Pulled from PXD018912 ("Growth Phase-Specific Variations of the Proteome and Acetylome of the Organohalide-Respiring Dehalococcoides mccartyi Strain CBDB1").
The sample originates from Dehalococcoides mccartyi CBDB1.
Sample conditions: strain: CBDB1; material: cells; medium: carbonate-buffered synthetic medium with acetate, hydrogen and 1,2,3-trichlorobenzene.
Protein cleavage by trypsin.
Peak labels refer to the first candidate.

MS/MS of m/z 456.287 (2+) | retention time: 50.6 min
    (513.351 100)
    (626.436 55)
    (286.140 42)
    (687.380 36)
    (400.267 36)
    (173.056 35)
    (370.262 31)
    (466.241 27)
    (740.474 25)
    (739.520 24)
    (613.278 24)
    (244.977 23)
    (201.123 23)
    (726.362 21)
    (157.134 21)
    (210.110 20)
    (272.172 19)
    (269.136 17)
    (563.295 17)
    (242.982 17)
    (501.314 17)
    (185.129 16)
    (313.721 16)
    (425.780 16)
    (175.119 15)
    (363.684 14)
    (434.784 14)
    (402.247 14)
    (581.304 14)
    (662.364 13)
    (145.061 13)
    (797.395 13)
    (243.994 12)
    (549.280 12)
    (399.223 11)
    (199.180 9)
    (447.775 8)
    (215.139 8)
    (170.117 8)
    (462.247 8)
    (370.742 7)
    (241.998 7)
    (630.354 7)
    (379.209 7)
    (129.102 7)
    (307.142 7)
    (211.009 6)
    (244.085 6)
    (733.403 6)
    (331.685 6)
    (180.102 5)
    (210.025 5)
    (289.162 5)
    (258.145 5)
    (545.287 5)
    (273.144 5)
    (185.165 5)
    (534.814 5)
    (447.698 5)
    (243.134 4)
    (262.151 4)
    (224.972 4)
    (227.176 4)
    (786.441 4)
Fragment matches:
175.119  y1
272.172  y2
400.267  y3
513.351  y4
626.436  y5
313.721  y5++
739.520  y6
370.262  y6++
173.056  b1
286.140  b2
399.223  b3
145.061  a1
258.145  a2
447.775  parent-NH3++
199.180  internal-LI-CO
227.176  internal-LI
First choice: (carb)-ELILKPR (0.90)
Formula: C41H74N12O11
Monoisotopic mass: 910.5600 Da
Explained intensity: 43%
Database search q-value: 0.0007
Neutral mass: 910.559 Da
Order not fixed by the main ion series: none